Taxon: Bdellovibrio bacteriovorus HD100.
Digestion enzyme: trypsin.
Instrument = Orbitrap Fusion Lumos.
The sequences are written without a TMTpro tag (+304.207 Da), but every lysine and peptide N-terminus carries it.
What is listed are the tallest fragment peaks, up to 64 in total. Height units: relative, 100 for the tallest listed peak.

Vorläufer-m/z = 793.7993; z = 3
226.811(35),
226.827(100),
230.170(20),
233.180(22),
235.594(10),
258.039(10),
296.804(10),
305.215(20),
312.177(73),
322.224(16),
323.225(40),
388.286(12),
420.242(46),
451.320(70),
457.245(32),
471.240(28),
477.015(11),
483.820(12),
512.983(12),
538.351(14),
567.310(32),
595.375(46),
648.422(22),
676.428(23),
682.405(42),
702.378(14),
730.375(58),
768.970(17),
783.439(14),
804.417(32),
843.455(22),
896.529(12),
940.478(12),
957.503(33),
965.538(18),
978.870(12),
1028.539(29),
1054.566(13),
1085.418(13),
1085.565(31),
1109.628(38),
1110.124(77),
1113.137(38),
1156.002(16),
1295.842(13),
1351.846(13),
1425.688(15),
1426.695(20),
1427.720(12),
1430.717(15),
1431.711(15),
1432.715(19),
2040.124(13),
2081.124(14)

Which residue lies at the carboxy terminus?
It is lysine (K).

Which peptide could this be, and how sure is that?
{"DFYINAGPGSGLKK": "99%"}

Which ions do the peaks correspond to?
* 451.32 = y1
* 1351.85 = y8
* 676.43 = y8++
* 768.97 = y10++
* 420.24 = b1
* 567.31 = b2
* 730.38 = b3
* 843.46 = b4
* 957.50 = b5
* 1028.54 = b6
* 1085.57 = b7
* 940.48 = b5-NH3
* 702.38 = a3
* 305.22 = tag ion

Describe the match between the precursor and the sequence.
Calc. m/z 793.7999, error -0.8 ppm.

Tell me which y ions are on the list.
y1, y8 and y10.

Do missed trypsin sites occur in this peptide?
1 in total, after K13.

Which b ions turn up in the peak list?
b1, b2, b3, b4, b5, b6 and b7.